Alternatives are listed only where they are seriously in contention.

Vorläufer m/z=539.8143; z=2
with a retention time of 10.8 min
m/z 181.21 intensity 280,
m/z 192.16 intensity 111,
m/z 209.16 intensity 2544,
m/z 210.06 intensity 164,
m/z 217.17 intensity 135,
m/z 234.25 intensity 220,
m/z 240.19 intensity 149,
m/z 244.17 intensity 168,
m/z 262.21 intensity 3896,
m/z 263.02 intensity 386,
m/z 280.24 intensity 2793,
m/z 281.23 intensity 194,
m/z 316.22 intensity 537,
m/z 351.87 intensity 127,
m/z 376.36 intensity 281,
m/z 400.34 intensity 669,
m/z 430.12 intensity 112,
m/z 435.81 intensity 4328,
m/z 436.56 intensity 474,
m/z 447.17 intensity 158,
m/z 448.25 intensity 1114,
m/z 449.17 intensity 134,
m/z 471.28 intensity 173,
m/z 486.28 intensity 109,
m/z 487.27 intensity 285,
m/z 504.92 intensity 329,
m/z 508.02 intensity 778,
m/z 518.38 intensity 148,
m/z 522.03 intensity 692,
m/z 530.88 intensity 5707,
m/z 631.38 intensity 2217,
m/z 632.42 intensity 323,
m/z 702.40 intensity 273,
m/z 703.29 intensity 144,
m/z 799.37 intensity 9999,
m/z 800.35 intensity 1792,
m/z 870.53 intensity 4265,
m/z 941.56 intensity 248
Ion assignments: y_1 +K(+229.16) 376.36 | y_4 +PSA 631.38 | y_4++ 316.22 | y_5 +A 702.40 | y_6 +P 799.37 | y_6++ 400.34 | y_7 +A 870.53 | y_7++ 435.81 | y_8 +A 941.56 | b_2 +HA 209.16 | b_3 +A 280.24 | b_5 +PA 448.25 | b_3-H2O 262.21 | a_2 181.21 | precursor-H2O++ 530.88 | b_5 iso1 449.17 | y_6 iso1 800.35
Top candidate: HAAPAPSAK(+229.16)
Estimated confidence: firm
Modifications: a TMT 6/10/11-plex tag on K9
Elemental formula: C45[13C]4H80N13[15N]O13
Calculated mass: 1077.6134 Da
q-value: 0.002
Neutral mass: 1077.614 Da

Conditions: Sample organism: Mus musculus. Digestion: trypsin. Frag. method: CID. Fragments were measured at unit resolution, so match them within 0.5 m/z.